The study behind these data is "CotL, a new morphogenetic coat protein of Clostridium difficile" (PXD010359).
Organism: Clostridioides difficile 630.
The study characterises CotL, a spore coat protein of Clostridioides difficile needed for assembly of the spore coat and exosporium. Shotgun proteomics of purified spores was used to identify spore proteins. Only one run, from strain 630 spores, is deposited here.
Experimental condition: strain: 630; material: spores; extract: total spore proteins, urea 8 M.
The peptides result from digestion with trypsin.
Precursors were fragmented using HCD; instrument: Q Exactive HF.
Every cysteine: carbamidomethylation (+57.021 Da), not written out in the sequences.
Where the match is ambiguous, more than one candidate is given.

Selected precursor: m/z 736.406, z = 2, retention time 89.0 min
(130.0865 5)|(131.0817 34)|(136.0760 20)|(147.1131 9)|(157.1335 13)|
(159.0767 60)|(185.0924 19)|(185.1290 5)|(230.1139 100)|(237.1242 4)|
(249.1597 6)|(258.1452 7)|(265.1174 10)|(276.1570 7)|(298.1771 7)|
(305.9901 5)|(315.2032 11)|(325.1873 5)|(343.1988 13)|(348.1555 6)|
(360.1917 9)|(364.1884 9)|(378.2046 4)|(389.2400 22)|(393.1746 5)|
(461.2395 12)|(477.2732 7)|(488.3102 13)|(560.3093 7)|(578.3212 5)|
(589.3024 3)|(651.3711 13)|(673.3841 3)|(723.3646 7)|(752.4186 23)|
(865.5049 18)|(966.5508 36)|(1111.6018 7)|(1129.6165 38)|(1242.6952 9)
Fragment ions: 230.1139 = b3 | 159.0767 = b2 | 1129.6165 = y9 | 966.5508 = y8 | 131.0817 = a2 | 752.4186 = y6 | 389.2400 = y3 | 136.0760 = Imm-Y | 865.5049 = y7 | 343.1988 = b4 | 157.1335 = int AL-CO | 488.3102 = y4 | 651.3711 = y5 | 315.2032 = a4 | 265.1174 = int YT | 360.1917 = int LYT-H2O | 147.1131 = y1 | 364.1884 = int TYV | 1242.6952 = y10 | 276.1570 = y2 | 258.1452 = y2-H2O | 1111.6018 = y9-H2O | 477.2732 = int LTYV | 325.1873 = b4-H2O | 185.1290 = int AL | 130.0865 = y1-NH3 | 378.2046 = int LYT | 237.1242 = int YT-CO | 589.3024 = b6-H2O
Suggested sequence: SAALYTLTYVLEK (confidence 99%)
PTMs: none | Molecular formula: C69H110N14O21 | Theoretical neutral mass: 1470.7970 Da | Share of listed intensity explained: 86% | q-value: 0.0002 | Protein match: Valine--tRNA ligase (valS, Q180A1) | Location: 672-684 | Taxon: Clostridioides difficile | Order not fixed by the main ion series: S1-A2